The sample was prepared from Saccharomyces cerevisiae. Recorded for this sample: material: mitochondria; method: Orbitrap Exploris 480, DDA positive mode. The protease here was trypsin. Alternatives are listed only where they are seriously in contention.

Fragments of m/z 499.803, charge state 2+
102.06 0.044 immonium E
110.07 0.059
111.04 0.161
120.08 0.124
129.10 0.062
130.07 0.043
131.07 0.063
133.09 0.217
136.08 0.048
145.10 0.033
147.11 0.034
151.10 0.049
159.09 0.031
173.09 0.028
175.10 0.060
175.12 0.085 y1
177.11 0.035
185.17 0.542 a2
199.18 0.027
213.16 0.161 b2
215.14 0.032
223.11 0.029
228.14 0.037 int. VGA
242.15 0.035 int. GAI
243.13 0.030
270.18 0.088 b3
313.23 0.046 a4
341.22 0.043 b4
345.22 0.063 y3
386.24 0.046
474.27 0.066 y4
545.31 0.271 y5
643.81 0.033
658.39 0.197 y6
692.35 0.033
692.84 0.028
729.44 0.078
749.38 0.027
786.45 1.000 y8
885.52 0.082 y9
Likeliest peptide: LVGAIAELGR (99%)
Modified residues: none
Intensity explained: 66%
Backbone bonds with an ion: 8 of 9
Protein: Probable proline--tRNA ligase, mitochondrial (AIM10, P39965)
Taxon: Saccharomyces cerevisiae
Order taken from the database: L8-G9